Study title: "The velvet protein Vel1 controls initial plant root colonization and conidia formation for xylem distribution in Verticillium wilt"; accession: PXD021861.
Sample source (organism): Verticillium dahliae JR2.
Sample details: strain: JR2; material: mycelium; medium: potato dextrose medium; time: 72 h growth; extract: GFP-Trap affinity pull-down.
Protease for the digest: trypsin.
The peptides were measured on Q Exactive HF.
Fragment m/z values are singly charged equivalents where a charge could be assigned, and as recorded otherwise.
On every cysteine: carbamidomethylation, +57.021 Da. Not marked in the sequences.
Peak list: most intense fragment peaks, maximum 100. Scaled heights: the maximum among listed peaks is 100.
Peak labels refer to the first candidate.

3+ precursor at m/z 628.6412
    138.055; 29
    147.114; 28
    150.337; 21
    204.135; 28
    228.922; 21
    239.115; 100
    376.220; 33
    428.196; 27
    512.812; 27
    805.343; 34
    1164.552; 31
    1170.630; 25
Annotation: 147.11 is y1; 239.12 is b2; 376.22 is y4; 1164.55 is y11
Sequence: THDTHKTESETQLSAAK
Chance of being right: 0.90
Other contenders: none
Theoretical neutral mass: 1882.9021 Da | Explained intensity: 48% | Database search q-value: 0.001 | Measured neutral mass: 1882.902 Da | Residues whose order the peaks leave open: T1-H2, D3-K6, T7-L13, S14-A16